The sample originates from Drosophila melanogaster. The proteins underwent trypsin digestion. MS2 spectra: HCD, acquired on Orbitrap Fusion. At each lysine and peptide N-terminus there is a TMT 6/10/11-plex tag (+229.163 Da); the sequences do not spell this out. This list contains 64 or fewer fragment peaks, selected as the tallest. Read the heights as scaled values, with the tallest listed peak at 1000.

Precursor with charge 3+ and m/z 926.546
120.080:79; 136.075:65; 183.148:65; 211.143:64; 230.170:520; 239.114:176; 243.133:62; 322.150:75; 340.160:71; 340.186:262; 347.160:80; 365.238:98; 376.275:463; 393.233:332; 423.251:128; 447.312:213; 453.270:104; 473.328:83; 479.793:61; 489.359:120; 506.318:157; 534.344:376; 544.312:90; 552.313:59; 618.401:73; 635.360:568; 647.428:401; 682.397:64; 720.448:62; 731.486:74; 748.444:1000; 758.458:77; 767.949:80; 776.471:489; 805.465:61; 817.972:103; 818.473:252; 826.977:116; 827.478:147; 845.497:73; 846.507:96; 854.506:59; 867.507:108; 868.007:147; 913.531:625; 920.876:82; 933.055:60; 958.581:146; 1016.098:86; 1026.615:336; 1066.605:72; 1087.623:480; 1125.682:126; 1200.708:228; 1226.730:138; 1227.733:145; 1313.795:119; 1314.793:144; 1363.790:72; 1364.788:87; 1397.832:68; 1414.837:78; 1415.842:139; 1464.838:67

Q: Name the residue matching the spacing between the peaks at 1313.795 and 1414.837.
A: It works out to 101.042, which fits threonine (T) (residue mass 101.048).

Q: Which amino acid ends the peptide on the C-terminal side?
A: Lysine (K).

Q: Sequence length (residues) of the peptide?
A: Number of residues: 20.

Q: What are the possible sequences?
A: YIELPIELITHTVLHELSAK
Probability: 99%
Close rivals: none found

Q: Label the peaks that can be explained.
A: 376.275 (y1), 447.312 (y2), 534.344 (y3), 647.428 (y4), 776.471 (y5), 913.531 (y6), 1026.615 (y7), 1125.682 (y8), 1226.730 (y9), 1363.790 (y10), 682.397 (y10++), 1464.838 (y11), 393.233 (b1), 506.318 (b2), 635.360 (b3), 748.444 (b4), 845.497 (b5), 958.581 (b6), 1087.623 (b7), 1200.708 (b8), 1313.795 (b9), 1414.837 (b10), 826.977 (b12++), 933.055 (b14++), 758.458 (y5-H2O), 827.478 (b5-H2O), 817.972 (b12-H2O++), 867.507 (b13-H2O++), 365.238 (a1), 720.448 (a4), 920.876 (precursor-NH3+++), 183.148 (int LP-CO), 211.143 (int LP), 239.114 (int TH), 243.133 (int IE), 322.150 (int THT-H2O), 340.160 (int THT), 340.186 (int ELP), 453.270 (int IELP), 136.075 (Imm-Y), 230.170 (cleaved tag), 868.007 (b13-H2O++ iso1), 1227.733 (y9 iso1), 1314.793 (b9 iso1), 1364.788 (y10 iso1)

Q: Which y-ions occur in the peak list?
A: y1, y2, y3, y4, y5, y6, y7, y8, y9, y10 and y11.

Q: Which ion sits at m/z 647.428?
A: The annotation at m/z 647.428 is y4, which stands for the last 4 residues (LSAK), charge 1+.

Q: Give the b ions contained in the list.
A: b1, b2, b3, b4, b5, b6, b7, b8, b9, b10, b12 and b14.

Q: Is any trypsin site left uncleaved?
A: Count: 0.